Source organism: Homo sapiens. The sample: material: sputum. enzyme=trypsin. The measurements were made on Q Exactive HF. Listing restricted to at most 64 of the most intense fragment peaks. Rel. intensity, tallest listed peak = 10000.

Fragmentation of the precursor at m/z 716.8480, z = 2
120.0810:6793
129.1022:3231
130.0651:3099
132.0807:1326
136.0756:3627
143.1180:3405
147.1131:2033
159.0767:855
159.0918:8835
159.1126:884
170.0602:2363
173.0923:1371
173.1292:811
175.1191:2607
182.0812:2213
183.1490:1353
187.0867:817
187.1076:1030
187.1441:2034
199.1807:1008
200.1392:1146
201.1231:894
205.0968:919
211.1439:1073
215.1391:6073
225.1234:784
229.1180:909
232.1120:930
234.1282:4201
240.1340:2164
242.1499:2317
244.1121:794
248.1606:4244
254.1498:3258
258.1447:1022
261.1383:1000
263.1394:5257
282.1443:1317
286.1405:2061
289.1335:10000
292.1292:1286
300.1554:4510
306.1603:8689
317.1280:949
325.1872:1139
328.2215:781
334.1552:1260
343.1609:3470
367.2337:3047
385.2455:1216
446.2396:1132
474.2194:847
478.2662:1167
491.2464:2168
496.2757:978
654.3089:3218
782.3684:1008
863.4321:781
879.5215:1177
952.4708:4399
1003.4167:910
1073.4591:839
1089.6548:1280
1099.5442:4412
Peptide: WFFGLQYQDTK (99%)
Modified residues: none | Elemental formula: C70H93N15O18 | Calculated mass: 1431.6823 Da | Precursor mass error: -0.6 ppm | Matched intensity: 37% | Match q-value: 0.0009 | Organism: Homo sapiens | Precursor neutral mass: 1431.681 Da | Specificity: one end was not made by the enzyme
Assignments:
120.0810:6793 [imm(F)]
129.1022:3231 [y1-H2O]
130.0651:3099 [?]
132.0807:1326 [?]
136.0756:3627 [imm(Y)]
143.1180:3405 [?]
147.1131:2033 [y1]
159.0767:855 [?]
159.0918:8835 [imm(W)]
159.1126:884 [?]
170.0602:2363 [?]
173.0923:1371 [?]
173.1292:811 [?]
175.1191:2607 [?]
182.0812:2213 [?]
183.1490:1353 [?]
187.0867:817 [?]
187.1076:1030 [?]
187.1441:2034 [?]
199.1807:1008 [?]
200.1392:1146 [?]
201.1231:894 [?]
205.0968:919 [?]
211.1439:1073 [?]
215.1391:6073 [?]
225.1234:784 [?]
229.1180:909 [?]
232.1120:930 [?]
234.1282:4201 [?]
240.1340:2164 [?]
242.1499:2317 [?]
244.1121:794 [?]
248.1606:4244 [y2]
254.1498:3258 [?]
258.1447:1022 [?]
261.1383:1000 [?]
263.1394:5257 [?]
282.1443:1317 [?]
286.1405:2061 [?]
289.1335:10000 [?]
292.1292:1286 [?]
300.1554:4510 [?]
306.1603:8689 [a2]
317.1280:949 [?]
325.1872:1139 [?]
328.2215:781 [?]
334.1552:1260 [b2]
343.1609:3470 [?]
367.2337:3047 [?]
385.2455:1216 [?]
446.2396:1132 [int(FGLQ)]
474.2194:847 [y4-NH3]
478.2662:1167 [?]
491.2464:2168 [y4]
496.2757:978 [?]
654.3089:3218 [y5]
782.3684:1008 [y6]
863.4321:781 [?]
879.5215:1177 [?]
952.4708:4399 [y8]
1003.4167:910 [?]
1073.4591:839 [?]
1089.6548:1280 [?]
1099.5442:4412 [y9]